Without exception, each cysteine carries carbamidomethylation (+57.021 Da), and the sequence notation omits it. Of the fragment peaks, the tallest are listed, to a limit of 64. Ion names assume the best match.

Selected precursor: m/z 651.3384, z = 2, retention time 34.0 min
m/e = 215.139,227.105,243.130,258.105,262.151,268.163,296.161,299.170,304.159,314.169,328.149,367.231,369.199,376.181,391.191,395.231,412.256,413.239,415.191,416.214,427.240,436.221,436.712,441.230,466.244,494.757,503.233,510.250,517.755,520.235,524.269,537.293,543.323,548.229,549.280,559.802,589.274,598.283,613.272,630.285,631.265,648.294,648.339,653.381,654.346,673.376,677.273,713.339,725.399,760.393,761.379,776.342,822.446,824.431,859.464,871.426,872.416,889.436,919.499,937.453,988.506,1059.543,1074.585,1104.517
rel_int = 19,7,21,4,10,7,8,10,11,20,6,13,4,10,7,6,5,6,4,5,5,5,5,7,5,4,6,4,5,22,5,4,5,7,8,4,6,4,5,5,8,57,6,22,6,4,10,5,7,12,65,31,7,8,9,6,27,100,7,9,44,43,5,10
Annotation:
  262.151 y2
  391.191 y3
  520.235 y4
  648.294 y5
  761.379 y6
  889.436 y7
  988.506 y8
  494.757 y8²⁺
  1059.543 y9
  243.130 b2
  314.169 b3
  413.239 b4
  630.285 y5-H2O
  631.265 y5-NH3
  871.426 y7-H2O
  872.416 y7-NH3
  436.221 y7-H2O²⁺
  436.712 y7-NH3²⁺
  296.161 b3-H2O
  395.231 b4-H2O
  524.269 b5-NH3
  215.139 a2
  299.170 internal-AVQ
  412.256 internal-LAVQ
Peptide: ELAVQIQEESR
Chance of being right: 99%
PTMs: none
Theoretical neutral mass: 1300.6623 Da
Intensity explained: 62%
Bonds covered: 8 of 10
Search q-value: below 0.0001
Neutral mass: 1300.662 Da

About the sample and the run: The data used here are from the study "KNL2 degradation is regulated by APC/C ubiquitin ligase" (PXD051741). The material is from Arabidopsis thaliana. Conditions of this sample: extract: IgG bead affinity purification, in-gel tryptic digest. Proteins were subjected to digestion with trypsin. Analysis was carried out on maXis.